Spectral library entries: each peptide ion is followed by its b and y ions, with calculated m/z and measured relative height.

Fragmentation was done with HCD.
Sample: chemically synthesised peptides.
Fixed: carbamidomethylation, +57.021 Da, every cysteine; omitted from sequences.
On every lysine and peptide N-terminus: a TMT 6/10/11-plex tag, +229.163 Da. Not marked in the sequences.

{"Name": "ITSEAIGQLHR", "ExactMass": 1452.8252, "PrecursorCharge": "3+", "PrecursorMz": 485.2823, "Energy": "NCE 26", "MZ": [156.5926, 175.1190, 213.1346, 277.1639, 305.6746, 312.1779, 343.2543, 362.2166, 397.7352, 425.2619, 444.3019, 531.3340, 553.3205, 610.3420, 640.3640, 660.3766, 723.4260, 731.4137, 794.4631, 844.4977, 901.5192, 1029.5778, 1142.6619], "rel_int": [1, 11, 2, 3, 24, 13, 2, 17, 7, 14, 4, 8, 16, 100, 3, 46, 17, 96, 7, 11, 4, 3, 2], "label": ["y(2)²⁺", "y(1)", "y(3)²⁺", "y(4)²⁺", "y(5)²⁺", "y(2)", "b(1)", "y(6)²⁺", "y(7)²⁺", "y(3)", "b(2)", "b(3)", "y(4)", "y(5)", "b(10)²⁺", "b(4)", "y(6)", "b(5)", "y(7)", "b(6)", "b(7)", "b(8)", "b(9)"]}

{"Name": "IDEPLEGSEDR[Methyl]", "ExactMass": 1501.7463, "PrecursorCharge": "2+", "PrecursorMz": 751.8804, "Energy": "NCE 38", "MZ": [189.1346, 304.1616, 343.2543, 433.2041, 458.2812, 520.2361, 577.2576, 587.3238, 684.3766, 706.3002, 797.4606, 819.3843, 916.4371, 926.5032, 983.5247, 1045.4796, 1070.5568, 1160.5066, 1199.5994, 1314.6262], "rel_int": [100, 35, 22, 3, 79, 3, 30, 45, 11, 5, 15, 3, 43, 16, 6, 28, 5, 17, 6, 12], "label": ["y(1)", "y(2)", "b(1)", "y(3)", "b(2)", "y(4)", "y(5)", "b(3)", "b(4)", "y(6)", "b(5)", "y(7)", "y(8)", "b(6)", "b(7)", "y(9)", "b(8)", "y(10)", "b(9)", "b(10)"]}

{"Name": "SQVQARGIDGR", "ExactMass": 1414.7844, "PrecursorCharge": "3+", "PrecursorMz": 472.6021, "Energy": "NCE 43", "MZ": [175.1190, 232.1404, 317.2022, 337.1906, 347.1674, 372.7092, 445.2608, 450.2667, 460.2514, 478.7774, 486.2727, 517.2729, 535.3194, 544.3292, 550.3020, 592.8329, 621.3436, 672.3878, 743.4249, 956.5475], "rel_int": [17, 100, 10, 1, 5, 2, 41, 6, 3, 5, 1, 18, 2, 18, 2, 24, 6, 8, 3, 2], "label": ["y(1)", "y(2)", "b(1)", "y(6)²⁺", "y(3)", "y(7)²⁺", "b(2)", "b(6)²⁺", "y(4)", "b(7)²⁺", "y(9)²⁺", "y(5)", "b(8)²⁺", "b(3)", "y(10)²⁺", "b(9)²⁺", "b(10)²⁺", "b(4)", "b(5)", "b(7)"]}

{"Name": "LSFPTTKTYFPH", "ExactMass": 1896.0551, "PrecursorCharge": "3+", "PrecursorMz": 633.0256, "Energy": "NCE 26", "MZ": [156.0768, 253.1295, 343.2543, 400.1979, 430.2863, 563.2612, 577.3547, 617.3840, 660.8611, 664.3090, 667.9078, 749.4395, 777.9113, 822.9737, 871.5001], "rel_int": [11, 64, 2, 8, 1, 1, 4, 9, 2, 2, 12, 36, 1, 100, 3], "label": ["y(1)", "y(2)", "b(1)", "y(3)", "b(2)", "y(4)", "b(3)", "b(7)²⁺", "y(9)²⁺", "y(5)", "b(8)²⁺", "b(9)²⁺", "y(11)²⁺", "b(10)²⁺", "b(11)²⁺"]}

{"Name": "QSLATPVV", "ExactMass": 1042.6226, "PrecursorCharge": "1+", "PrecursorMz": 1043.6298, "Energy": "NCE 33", "MZ": [314.2074, 358.2288, 415.2551, 445.2608, 558.3448, 629.3820, 686.4083, 730.4297, 827.4824, 926.5508], "rel_int": [9, 23, 4, 29, 46, 88, 20, 100, 2, 11], "label": ["y(3)", "b(1)", "y(4)", "b(2)", "b(3)", "b(4)", "y(7)", "b(5)", "b(6)", "b(7)"]}

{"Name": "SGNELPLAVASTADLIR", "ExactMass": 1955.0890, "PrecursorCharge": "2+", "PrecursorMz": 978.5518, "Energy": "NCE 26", "MZ": [175.1190, 288.2030, 317.2022, 374.2237, 401.2871, 488.2666, 516.3140, 617.3092, 688.3988, 730.3933, 775.4308, 827.4460, 846.4680, 940.5301, 945.5364, 1011.5672, 1016.5735, 1110.6356, 1129.6576, 1181.6727, 1226.7103, 1268.7048, 1339.7944, 1468.8369, 1555.8165, 1582.8799, 1639.9014, 1668.9006], "rel_int": [27, 4, 11, 4, 66, 9, 4, 48, 3, 100, 8, 3, 19, 11, 13, 13, 10, 18, 3, 9, 68, 2, 19, 3, 21, 2, 4, 2], "label": ["y(1)", "y(2)", "b(1)", "b(2)", "y(3)", "b(3)", "y(4)", "b(4)", "y(6)", "b(5)", "y(7)", "b(6)", "y(8)", "b(7)", "y(9)", "b(8)", "y(10)", "b(9)", "y(11)", "b(10)", "y(12)", "b(11)", "y(13)", "y(14)", "b(14)", "y(15)", "y(16)", "b(15)"]}

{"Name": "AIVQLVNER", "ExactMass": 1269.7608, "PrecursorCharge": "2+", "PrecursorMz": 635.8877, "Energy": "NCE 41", "MZ": [175.1190, 301.2073, 304.1616, 414.2914, 418.2045, 513.3598, 517.2729, 630.3569, 641.4184, 754.5024, 758.4155, 853.5709, 857.4839, 967.6138, 970.5680], "rel_int": [65, 69, 9, 64, 10, 64, 9, 10, 100, 38, 13, 7, 23, 3, 17], "label": ["y(1)", "b(1)", "y(2)", "b(2)", "y(3)", "b(3)", "y(4)", "y(5)", "b(4)", "b(5)", "y(6)", "b(6)", "y(7)", "b(7)", "y(8)"]}

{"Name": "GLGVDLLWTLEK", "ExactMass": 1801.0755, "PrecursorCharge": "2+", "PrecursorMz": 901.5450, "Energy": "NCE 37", "MZ": [287.1917, 376.2757, 400.2757, 457.2972, 505.3183, 556.3656, 618.4024, 671.3926, 673.4001, 719.4501, 784.4766, 897.5607, 905.5294, 1018.6135, 1083.6400, 1131.6975, 1184.6876, 1246.7245, 1297.7717, 1345.7928, 1402.8143, 1426.8143, 1515.8984], "rel_int": [20, 55, 19, 21, 24, 17, 24, 100, 3, 38, 46, 57, 36, 16, 15, 23, 9, 10, 5, 2, 7, 6, 2], "label": ["b(1)", "y(1)", "b(2)", "b(3)", "y(2)", "b(4)", "y(3)", "b(5)", "y(9)²⁺", "y(4)", "b(6)", "b(7)", "y(5)", "y(6)", "b(8)", "y(7)", "b(9)", "y(8)", "b(10)", "y(9)", "y(10)", "b(11)", "y(11)"]}

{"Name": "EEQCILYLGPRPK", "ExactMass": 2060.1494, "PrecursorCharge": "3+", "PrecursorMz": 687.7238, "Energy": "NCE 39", "MZ": [237.1679, 359.2128, 363.7448, 376.2757, 392.2556, 448.7976, 473.3285, 488.2554, 530.3292, 586.8713, 616.3140, 643.4133, 723.4286, 726.4824, 776.3446, 783.5038, 787.4579, 794.9214, 851.9792, 889.4287, 896.5879, 1002.5128, 1059.6512, 1165.5760, 1172.7354, 1278.6602, 1285.8193, 1445.8500], "rel_int": [2, 37, 7, 15, 12, 8, 100, 28, 8, 8, 28, 5, 10, 8, 45, 23, 10, 5, 12, 35, 13, 28, 17, 10, 12, 3, 5, 3], "label": ["y(2)²⁺", "b(1)", "y(4)²⁺", "y(1)", "y(5)²⁺", "y(6)²⁺", "y(2)", "b(2)", "y(7)²⁺", "y(8)²⁺", "b(3)", "y(9)²⁺", "y(10)²⁺", "y(4)", "b(4)", "y(5)", "y(11)²⁺", "b(11)²⁺", "y(12)²⁺", "b(5)", "y(6)", "b(6)", "y(7)", "b(7)", "y(8)", "b(8)", "y(9)", "y(10)"]}

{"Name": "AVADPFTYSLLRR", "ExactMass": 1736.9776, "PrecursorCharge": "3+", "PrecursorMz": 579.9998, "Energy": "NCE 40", "MZ": [175.1190, 279.1977, 301.2073, 322.7137, 331.2201, 400.2757, 404.2454, 444.3041, 454.7693, 471.3128, 528.3035, 557.3882, 576.8298, 586.3398, 644.4202, 683.3926, 782.4402, 807.4835, 830.4610, 908.5312, 931.5087, 1055.5996, 1152.6523], "rel_int": [31, 1, 29, 1, 1, 16, 2, 2, 4, 18, 3, 2, 53, 100, 5, 6, 2, 4, 5, 5, 2, 2, 2], "label": ["y(1)", "y(4)²⁺", "b(1)", "y(5)²⁺", "y(2)", "b(2)", "y(6)²⁺", "y(3)", "y(7)²⁺", "b(3)", "y(8)²⁺", "y(4)", "y(9)²⁺", "b(4)", "y(5)", "b(5)", "b(12)²⁺", "y(6)", "b(6)", "y(7)", "b(7)", "y(8)", "y(9)"]}

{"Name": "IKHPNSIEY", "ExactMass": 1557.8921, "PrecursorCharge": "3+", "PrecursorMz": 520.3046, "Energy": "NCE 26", "MZ": [182.0812, 311.1237, 350.7597, 419.2892, 424.2078, 467.8156, 524.8370, 568.3530, 624.8951, 689.4164, 722.3356, 837.5711], "rel_int": [29, 6, 3, 75, 1, 1, 23, 42, 65, 100, 13, 4], "label": ["y(1)", "y(2)", "b(2)²⁺", "b(3)²⁺", "y(3)", "b(4)²⁺", "b(5)²⁺", "b(6)²⁺", "b(7)²⁺", "b(8)²⁺", "y(6)", "b(3)"]}

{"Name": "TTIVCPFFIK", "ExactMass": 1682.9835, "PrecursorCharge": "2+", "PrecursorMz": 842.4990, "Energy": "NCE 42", "MZ": [331.2179, 376.2757, 432.2656, 489.3598, 545.3496, 636.4282, 644.4180, 783.4966, 804.4487, 880.5494, 901.5015, 1040.5801, 1048.5698, 1139.6484, 1195.6383], "rel_int": [46, 72, 100, 32, 73, 22, 44, 6, 22, 22, 1, 7, 5, 3, 2], "label": ["b(1)", "y(1)", "b(2)", "y(2)", "b(3)", "y(3)", "b(4)", "y(4)", "b(5)", "y(5)", "b(6)", "y(6)", "b(7)", "y(7)", "b(8)"]}